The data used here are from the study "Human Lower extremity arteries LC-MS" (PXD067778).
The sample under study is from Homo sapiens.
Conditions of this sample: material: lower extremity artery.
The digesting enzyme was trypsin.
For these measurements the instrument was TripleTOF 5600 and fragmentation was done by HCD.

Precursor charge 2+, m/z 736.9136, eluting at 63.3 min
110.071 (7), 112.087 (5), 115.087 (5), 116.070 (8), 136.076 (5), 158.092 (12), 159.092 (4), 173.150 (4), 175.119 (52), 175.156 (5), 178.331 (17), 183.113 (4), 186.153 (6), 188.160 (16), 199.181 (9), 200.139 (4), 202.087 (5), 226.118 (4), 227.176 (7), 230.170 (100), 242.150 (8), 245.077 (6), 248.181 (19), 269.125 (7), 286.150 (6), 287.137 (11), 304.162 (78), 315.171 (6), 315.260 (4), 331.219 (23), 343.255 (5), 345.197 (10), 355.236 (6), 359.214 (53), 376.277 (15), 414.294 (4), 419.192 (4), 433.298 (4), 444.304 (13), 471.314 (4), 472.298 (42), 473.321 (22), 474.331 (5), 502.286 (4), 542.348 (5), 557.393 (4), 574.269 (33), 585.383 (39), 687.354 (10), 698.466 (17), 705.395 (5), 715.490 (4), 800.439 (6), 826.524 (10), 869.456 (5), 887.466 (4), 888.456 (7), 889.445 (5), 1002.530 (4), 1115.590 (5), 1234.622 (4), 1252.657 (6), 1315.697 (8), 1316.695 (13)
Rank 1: [TMT6plex]-EILLQVEDER
Match confidence: secure, 99%
Elemental formula: C61[13C]4H110N15[15N]O22 | Theoretical neutral mass: 1471.8085 Da | Precursor error: +2.8 ppm | Backbone bonds with an ion: 8 of 9 | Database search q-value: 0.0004 | From protein: Myosin-11 (MYH11, P35749) | Location: 1853-1862 | Taxon: Homo sapiens | Stretches of unproven order: V6-E7
Fragment annotation: [(112.087, "immonium R-NH3"), (158.092, "y1-NH3"), (175.119, "y1"), (199.181, "internal IL-CO"), (227.176, "internal IL"), (230.170, "cleaved tag"), (242.150, "internal LQ"), (245.077, "internal ED"), (286.150, "y2-H2O"), (287.137, "y2-NH3"), (304.162, "y2"), (331.219, "a1"), (355.236, "internal LLQ"), (359.214, "b1"), (419.192, "y3"), (444.304, "a2"), (472.298, "b2"), (557.393, "a3"), (585.383, "b3"), (698.466, "b4"), (826.524, "b5")]